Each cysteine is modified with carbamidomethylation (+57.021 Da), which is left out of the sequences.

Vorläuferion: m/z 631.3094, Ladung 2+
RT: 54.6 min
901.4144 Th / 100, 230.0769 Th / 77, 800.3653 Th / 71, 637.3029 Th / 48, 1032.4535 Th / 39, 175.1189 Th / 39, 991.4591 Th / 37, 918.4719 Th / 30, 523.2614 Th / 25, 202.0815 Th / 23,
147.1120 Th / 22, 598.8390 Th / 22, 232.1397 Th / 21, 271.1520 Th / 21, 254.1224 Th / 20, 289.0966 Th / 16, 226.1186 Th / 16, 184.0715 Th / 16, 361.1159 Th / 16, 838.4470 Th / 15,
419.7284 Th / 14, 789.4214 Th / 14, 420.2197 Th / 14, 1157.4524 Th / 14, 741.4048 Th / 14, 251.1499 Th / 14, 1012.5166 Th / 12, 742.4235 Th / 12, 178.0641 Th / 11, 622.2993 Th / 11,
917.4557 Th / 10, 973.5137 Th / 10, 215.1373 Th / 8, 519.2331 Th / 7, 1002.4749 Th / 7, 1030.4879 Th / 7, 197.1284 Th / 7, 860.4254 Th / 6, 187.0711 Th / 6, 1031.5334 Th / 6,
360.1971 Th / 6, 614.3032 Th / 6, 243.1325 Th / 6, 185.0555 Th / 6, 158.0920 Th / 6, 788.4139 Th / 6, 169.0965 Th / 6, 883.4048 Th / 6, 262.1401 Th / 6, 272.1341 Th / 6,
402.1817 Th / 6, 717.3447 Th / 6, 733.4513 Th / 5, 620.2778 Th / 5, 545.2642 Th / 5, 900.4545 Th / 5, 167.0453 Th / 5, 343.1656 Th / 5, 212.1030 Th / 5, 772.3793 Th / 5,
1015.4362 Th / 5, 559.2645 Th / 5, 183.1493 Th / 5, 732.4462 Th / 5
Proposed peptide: CQLMASVTSHK (about even)
Measured neutral mass: 1260.604 Da
Ions assigned: 147.1120 y1; 289.0966 b2; 402.1817 b3; 622.2993 p-H2O++; 860.4254 y8; 973.5137 y9

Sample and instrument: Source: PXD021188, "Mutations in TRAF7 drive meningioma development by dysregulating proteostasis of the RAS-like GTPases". Biological source: Homo sapiens. Conditions of this sample: material: primary meningeal cells; extract: tryptic digest, total proteome. The sample was digested using trypsin. Measured on Q Exactive HF.